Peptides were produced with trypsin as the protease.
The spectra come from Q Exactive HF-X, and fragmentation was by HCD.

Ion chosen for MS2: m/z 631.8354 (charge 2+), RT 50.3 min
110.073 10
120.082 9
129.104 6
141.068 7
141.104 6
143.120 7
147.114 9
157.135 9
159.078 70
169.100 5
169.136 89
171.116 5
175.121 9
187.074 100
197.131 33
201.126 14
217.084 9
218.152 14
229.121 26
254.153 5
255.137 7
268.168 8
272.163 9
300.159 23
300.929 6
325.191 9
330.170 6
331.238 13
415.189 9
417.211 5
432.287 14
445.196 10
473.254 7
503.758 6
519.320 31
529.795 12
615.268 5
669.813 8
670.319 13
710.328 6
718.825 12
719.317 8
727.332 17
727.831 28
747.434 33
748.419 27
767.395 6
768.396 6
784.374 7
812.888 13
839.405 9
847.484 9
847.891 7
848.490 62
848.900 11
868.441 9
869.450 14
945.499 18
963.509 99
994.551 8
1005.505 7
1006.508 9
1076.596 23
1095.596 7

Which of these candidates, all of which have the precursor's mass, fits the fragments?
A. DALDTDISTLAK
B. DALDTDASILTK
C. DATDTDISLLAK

Choice A, DALDTDISTLAK. Matched b and y ions stand at 11 for A, 7 for B and 5 for C.

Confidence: 99%
Fragment assignments:
m/z 147.114: y1
m/z 218.152: y2
m/z 331.238: y3
m/z 432.287: y4
m/z 519.320: y5
m/z 747.434: y7
m/z 848.490: y8
m/z 963.509: y9
m/z 1076.596: y10
m/z 187.074: b2
m/z 300.159: b3
m/z 415.189: b4
m/z 129.104: y1-18
m/z 201.126: y2-17
m/z 945.499: y9-18
m/z 473.254: y9-18^2+
m/z 529.795: y10-18^2+
m/z 159.078: a2
m/z 272.163: a3
m/z 217.084: int(DT)
m/z 229.121: int(LD)
m/z 330.170: int(LDT)
m/z 445.196: int(LDTD)